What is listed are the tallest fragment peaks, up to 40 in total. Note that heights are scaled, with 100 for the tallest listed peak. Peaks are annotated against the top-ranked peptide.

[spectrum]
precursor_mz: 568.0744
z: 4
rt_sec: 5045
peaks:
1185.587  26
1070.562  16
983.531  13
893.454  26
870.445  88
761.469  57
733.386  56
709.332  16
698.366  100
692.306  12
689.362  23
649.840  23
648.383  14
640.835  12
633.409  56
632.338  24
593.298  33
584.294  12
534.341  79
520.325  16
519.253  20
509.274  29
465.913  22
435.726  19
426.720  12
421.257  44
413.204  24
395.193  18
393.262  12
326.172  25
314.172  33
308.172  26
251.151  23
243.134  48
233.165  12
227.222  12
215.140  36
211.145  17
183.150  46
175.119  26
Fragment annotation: 175.119 y1; 519.253 y4; 632.338 y5; 733.386 y6; 870.445 y7; 435.726 y7++; 983.531 y8; 1070.562 y9; 1185.587 y10; 593.298 y10++; 649.840 y11++; 698.366 y12++; 465.913 y12+++; 251.151 b2; 308.172 b3; 421.257 b4; 534.341 b5; 633.409 b6; 761.469 b7; 426.720 y7-H2O++; 584.294 y10-H2O++; 640.835 y11-H2O++; 689.362 y12-H2O++; 393.262 a4; 183.150 LP-CO internal; 211.145 LP internal; 215.140 TI internal; 326.172 PLD internal; 413.204 PLDS internal
Proposed peptides:
1. IHGLIVQLPLDSIHTINTER (99%)
PTMs: none | Calculated mass: 2268.2590 Da | Intensity explained: 80% | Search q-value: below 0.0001 | Organism: Danio rerio | Neutral mass: 2268.268 Da | Order taken from the database: I1-H2, N17-E19

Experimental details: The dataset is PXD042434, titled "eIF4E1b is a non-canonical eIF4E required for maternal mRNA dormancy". Sample: Danio rerio. Peptides were produced with trypsin as the protease. MS/MS fragmentation: HCD.